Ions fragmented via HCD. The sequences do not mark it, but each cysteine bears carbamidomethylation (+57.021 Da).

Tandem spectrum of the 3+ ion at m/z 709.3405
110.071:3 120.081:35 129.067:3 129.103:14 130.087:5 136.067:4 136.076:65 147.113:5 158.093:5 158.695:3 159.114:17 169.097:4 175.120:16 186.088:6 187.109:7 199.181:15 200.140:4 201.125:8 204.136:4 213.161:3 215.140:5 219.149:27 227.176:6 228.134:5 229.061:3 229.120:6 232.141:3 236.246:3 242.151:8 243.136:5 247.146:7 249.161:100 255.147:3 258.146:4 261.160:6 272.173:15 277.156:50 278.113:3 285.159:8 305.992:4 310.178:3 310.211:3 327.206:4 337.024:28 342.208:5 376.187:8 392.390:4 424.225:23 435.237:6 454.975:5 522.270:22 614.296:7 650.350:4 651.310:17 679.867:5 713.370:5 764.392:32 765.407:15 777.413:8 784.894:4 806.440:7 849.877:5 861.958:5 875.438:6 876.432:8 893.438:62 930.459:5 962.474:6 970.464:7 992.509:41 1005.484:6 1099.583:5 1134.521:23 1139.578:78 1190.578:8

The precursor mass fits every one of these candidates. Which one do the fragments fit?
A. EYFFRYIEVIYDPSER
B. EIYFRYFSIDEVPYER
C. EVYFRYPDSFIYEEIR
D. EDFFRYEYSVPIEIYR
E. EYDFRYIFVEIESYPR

Best fit: E
Matched b and y ions per candidate: 1 for A, 2 for B, 2 for C, 1 for D and 10 for E.

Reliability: 0.90
Annotation:
* 120.081 = immonium F
* 136.076 = immonium Y
* 158.093 = y1-NH3
* 175.120 = y1
* 201.125 = int. VE-CO
* 215.140 = int. EI-CO
* 219.149 = int. FV-CO
* 229.120 = int. VE
* 243.136 = int. EI
* 247.146 = int. FV
* 249.161 = int. YI-CO
* 255.147 = y2-NH3
* 261.160 = int. IF
* 272.173 = y2
* 277.156 = int. YI
* 376.187 = int. FVE
* 424.225 = int. YIF
* 435.237 = y3
* 522.270 = y4
* 651.310 = y5
* 764.392 = y6
* 777.413 = y12-H2O^2
* 893.438 = y7
* 992.509 = y8
* 1134.521 = b8
* 1139.578 = y9